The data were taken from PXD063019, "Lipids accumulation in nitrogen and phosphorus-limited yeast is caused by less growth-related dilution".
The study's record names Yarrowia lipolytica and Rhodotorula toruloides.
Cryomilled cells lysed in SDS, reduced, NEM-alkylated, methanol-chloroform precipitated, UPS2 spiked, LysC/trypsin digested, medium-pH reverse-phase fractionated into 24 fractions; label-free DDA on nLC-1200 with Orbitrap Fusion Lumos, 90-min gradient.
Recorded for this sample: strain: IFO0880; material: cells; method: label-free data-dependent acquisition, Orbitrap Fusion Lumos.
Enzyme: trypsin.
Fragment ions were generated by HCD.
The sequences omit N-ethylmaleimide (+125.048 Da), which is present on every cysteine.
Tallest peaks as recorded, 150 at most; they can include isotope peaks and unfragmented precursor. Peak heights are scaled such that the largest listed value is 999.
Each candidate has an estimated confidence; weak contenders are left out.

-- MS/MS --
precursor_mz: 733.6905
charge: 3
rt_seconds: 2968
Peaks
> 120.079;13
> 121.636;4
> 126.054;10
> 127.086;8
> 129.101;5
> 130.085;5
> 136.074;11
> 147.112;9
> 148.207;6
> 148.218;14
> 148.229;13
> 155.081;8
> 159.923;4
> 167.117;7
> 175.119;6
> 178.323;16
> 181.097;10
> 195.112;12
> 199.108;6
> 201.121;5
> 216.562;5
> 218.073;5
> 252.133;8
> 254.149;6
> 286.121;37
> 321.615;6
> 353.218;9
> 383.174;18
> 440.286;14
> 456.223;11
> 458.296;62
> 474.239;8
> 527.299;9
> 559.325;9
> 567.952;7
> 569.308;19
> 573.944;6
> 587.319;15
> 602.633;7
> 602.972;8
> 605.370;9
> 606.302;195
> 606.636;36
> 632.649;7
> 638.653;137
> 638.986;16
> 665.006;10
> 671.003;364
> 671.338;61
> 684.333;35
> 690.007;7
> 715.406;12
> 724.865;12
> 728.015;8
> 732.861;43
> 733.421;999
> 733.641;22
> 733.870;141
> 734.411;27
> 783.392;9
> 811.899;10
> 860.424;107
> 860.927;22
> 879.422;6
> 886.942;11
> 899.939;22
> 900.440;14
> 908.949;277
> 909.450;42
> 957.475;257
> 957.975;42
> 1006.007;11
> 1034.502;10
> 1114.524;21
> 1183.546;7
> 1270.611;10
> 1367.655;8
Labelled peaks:
175.119: y1
527.299: y5
1367.655: y12
684.333: y12++
783.392: y14++
811.899: y15++
860.424: y16++
908.949: y17++
957.475: y18++
638.653: y18+++
1006.007: y19++
671.003: y19+++
1034.502: y20++
690.007: y20+++
286.121: b3
383.174: b4
899.939: y17-H2O++
728.015: p-NH3+++
127.086: GP-CO internal
155.081: GP internal
167.117: PP-CO internal
181.097: TP-H2O internal
195.112: PP internal
199.108: TP internal
252.133: GPP internal
638.986: y18+++ iso1
671.338: y19+++ iso1
860.927: y16++ iso1
900.440: y17-H2O++ iso1
909.450: y17++ iso1
957.975: y18++ iso1
Best match: MGPPPPGTPNPMNPMRPTPGR
ID confidence: 99%
Modified residues: none; Molecular formula: C94H151N29O26S3; Monoisotopic mass: 2198.0547 Da; Backbone bonds with an ion: 10 of 20; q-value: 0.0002